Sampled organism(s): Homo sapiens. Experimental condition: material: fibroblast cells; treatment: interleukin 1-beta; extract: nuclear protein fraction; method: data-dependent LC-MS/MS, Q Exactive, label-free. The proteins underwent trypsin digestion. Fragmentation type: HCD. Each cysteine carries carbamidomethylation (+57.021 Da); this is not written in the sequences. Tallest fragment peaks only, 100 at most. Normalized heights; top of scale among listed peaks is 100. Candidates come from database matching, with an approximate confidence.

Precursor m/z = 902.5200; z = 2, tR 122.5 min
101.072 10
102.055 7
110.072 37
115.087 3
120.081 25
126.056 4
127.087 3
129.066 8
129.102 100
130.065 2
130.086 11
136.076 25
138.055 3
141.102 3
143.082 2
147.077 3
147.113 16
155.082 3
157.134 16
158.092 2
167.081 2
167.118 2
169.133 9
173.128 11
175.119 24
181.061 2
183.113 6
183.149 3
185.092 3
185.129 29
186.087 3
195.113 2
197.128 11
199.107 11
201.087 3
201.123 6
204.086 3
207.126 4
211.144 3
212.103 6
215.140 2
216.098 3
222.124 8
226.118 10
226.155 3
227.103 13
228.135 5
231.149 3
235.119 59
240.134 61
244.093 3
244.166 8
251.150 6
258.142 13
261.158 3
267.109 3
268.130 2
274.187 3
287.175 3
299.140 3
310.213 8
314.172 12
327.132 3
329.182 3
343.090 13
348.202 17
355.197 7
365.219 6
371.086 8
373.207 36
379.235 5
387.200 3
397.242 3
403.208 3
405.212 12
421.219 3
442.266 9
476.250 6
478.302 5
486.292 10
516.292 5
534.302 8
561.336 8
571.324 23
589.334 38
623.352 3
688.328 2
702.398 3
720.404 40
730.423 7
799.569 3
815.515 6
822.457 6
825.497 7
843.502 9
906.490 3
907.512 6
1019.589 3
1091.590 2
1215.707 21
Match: LAEKFPVISVPHLPEK (0.99)
PTMs: none | Bonds covered: 10 of 15 | Source protein: Sorting nexin-18 (SNX18, Q96RF0) | Position in protein: 323-338 | Species: Homo sapiens | Order taken from the database: L1-A2, P6-V7, I8-V10, P14-E15
Peak identities:
147.113	y1
373.207	y3
486.292	y4
623.352	y5
720.404	y6
1019.589	y9
1215.707	y11
185.129	b2
314.172	b3
442.266	b4
589.334	b5
129.102	y1-H2O
130.086	y1-NH3
258.142	y2-H2O
355.197	y3-H2O
702.398	y6-H2O
167.118	b2-H2O
571.324	b5-H2O
157.134	a2
561.336	a5
310.213	internal-PVI
329.182	internal-AEK
348.202	internal-PHL
387.200	internal-EKF-H2O
397.242	internal-PVIS
405.212	internal-EKF
421.219	internal-SVPH
476.250	internal-AEKF
102.055	imm(E)
110.072	imm(H)
120.081	imm(F)